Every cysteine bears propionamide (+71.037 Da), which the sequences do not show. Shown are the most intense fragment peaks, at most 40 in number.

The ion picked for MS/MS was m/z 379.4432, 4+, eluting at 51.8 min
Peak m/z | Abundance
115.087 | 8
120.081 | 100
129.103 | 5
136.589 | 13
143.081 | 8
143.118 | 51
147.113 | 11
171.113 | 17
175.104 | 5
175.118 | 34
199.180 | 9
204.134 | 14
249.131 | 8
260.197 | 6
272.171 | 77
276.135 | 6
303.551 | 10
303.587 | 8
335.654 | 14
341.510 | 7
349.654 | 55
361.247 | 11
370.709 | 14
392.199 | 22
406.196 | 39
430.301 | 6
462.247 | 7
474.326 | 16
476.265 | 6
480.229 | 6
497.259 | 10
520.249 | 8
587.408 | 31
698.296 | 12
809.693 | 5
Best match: RGEHW[+31.9898]LLDGFPR - good, 90%
Elemental formula: C68H99N21O19
Calculated mass: 1513.7426 Da
Matched intensity: 53%
Backbone bonds with an ion: 6 of 11
Observed mass: 1513.744 Da
Order not fixed by the main ion series: R1-H4, L7-D8, G9-F10
Peak labels: imm. F (120.081), y_2^2 (136.589), y_1 (175.118), y_2 (272.171), b_5^2 (349.654), b_6^2 (406.196), y_4 (476.265), b_4 (480.229), b_8^2 (520.249), b_5 (698.296)

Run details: The analysed material came from Bos taurus. Conditions of this sample: strain: German Holstein; material: kidney cortex and medulla; medium: total mixed ration, 15% crude protein. Digest: trypsin. The mass spectrometer used for acquisition was Q Exactive HF.